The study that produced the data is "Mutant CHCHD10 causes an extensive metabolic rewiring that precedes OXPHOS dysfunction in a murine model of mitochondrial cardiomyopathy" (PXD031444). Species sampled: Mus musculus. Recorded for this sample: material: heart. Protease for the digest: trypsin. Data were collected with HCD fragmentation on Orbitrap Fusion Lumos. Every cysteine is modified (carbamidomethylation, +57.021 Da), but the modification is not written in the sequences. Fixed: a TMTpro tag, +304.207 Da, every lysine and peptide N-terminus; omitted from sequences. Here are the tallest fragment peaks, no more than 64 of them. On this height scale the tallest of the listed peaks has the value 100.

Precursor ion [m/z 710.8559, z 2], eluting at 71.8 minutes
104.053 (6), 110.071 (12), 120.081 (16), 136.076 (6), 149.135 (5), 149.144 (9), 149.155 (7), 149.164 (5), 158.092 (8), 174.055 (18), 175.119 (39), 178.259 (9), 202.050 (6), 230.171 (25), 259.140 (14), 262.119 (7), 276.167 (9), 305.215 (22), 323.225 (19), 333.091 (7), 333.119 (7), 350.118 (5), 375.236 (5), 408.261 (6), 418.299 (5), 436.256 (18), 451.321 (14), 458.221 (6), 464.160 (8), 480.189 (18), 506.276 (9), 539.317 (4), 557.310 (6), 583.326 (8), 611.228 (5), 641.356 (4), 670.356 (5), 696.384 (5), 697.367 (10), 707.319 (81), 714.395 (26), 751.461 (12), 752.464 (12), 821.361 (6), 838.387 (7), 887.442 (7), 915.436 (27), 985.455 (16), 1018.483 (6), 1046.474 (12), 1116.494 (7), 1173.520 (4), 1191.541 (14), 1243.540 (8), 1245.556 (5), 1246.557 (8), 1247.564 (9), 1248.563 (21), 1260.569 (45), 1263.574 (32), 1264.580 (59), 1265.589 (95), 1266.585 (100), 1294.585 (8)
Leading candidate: MFNW[Dioxidation]MVTR
Probability correct: 90%
Mass error: +0.6 ppm; Intensity explained: 35%; Backbone bonds with an ion: 7 of 7; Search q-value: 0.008; Measured neutral mass: 1419.697 Da
Labelled peaks:
104.053 6 imm M
110.071 12 ?
120.081 16 imm F
136.076 6 ?
149.135 5 ?
149.144 9 ?
149.155 7 ?
149.164 5 ?
158.092 8 y1-NH3+
174.055 18 ?
175.119 39 y1+
178.259 9 ?
202.050 6 ?
230.171 25 ?
259.140 14 y2-NH3+
262.119 7 ?
276.167 9 y2+
305.215 22 cleaved tag
323.225 19 ?
333.091 7 ?
333.119 7 ?
350.118 5 ?
375.236 5 y3+
408.261 6 a1+
418.299 5 ?
436.256 18 b1+
451.321 14 ?
458.221 6 ?
464.160 8 int. NW[Dioxidation]M
480.189 18 int. FNW[Dioxidation]
506.276 9 y4+
539.317 4 ?
557.310 6 ?
583.326 8 b2+
611.228 5 int. FNW[Dioxidation]M
641.356 4 ?
670.356 5 ?
696.384 5 ?
697.367 10 b3+
707.319 81 y5-NH3+
714.395 26 ?
751.461 12 ?
752.464 12 ?
821.361 6 y6-NH3+
838.387 7 y6+
887.442 7 a4+
915.436 27 b4+
985.455 16 y7+
1018.483 6 a5+
1046.474 12 b5+
1116.494 7 ?
1173.520 4 ?
1191.541 14 ?
1243.540 8 ?
1245.556 5 ?
1246.557 8 ?
1247.564 9 ?
1248.563 21 ?
1260.569 45 ?
1263.574 32 ?
1264.580 59 ?
1265.589 95 ?
1266.585 100 ?
1294.585 8 ?